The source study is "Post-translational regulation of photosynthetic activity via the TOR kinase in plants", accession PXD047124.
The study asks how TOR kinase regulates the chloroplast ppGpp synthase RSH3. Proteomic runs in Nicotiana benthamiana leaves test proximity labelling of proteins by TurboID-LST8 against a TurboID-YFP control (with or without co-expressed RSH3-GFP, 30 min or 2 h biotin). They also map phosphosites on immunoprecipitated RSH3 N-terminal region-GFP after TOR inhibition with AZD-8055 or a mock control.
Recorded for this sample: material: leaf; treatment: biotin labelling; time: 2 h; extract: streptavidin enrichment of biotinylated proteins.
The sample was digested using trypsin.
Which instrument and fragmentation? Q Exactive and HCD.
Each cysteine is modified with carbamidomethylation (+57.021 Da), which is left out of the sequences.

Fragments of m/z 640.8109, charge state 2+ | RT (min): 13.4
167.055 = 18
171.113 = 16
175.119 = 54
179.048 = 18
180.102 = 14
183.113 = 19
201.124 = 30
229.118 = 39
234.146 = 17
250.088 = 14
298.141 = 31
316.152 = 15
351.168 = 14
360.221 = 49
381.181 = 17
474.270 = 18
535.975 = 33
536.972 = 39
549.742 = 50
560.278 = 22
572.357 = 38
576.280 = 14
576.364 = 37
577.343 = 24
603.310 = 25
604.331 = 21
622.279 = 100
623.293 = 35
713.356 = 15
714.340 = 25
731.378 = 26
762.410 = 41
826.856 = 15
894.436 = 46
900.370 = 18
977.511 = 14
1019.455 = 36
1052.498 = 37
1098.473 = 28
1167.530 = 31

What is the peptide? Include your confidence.
LDSAYQEAQQK
Confidence: near certain, 99%

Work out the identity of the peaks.
201.124	a2
229.118	b2
298.141	b3-H2O
316.152	b3
474.270	y4
603.310	y5
713.356	y6-H2O
714.340	y6-NH3
731.378	y6
894.436	y7
1052.498	y9
1167.530	y10

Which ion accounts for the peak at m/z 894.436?
m/z 894.436 represents y7, namely the last 7 residues (YQEAQQK), charge 1+.